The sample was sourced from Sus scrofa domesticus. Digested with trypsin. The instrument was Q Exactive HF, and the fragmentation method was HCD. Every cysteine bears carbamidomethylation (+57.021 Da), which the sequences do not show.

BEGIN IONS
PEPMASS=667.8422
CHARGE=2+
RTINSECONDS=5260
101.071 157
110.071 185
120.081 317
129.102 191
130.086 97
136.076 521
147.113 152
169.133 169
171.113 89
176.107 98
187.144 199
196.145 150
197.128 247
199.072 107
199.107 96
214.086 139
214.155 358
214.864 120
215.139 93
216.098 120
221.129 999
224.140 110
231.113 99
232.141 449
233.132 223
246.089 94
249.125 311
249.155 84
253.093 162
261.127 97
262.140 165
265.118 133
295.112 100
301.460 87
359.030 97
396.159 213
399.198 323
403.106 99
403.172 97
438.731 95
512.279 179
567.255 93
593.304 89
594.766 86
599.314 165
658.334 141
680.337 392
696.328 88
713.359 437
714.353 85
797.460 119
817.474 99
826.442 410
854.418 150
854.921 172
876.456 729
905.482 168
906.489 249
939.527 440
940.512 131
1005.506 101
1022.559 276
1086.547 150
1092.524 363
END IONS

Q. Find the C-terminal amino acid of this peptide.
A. Lysine, symbol K.

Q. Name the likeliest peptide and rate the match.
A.
  TFM(ox)LINSLHDK (very strong)

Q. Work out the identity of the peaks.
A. y1 +K = 147.11; y2 +D = 262.14; y3 +H = 399.20; y4 +L = 512.28; y5 +S = 599.31; y6 +N = 713.36; y7 +I = 826.44; y8 +L = 939.53; b2 +TF = 249.13; b3 +M(ox) = 396.16; y1-H2O = 129.10; y1-NH3 = 130.09; y6-NH3 = 696.33; y9-CH4SO = 1022.56; b2-H2O = 231.11; a2 = 221.13; imm. H = 110.07; imm. F = 120.08

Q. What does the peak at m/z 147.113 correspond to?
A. The annotation at m/z 147.113 is y1, which stands for the last residue (K), charge 1+.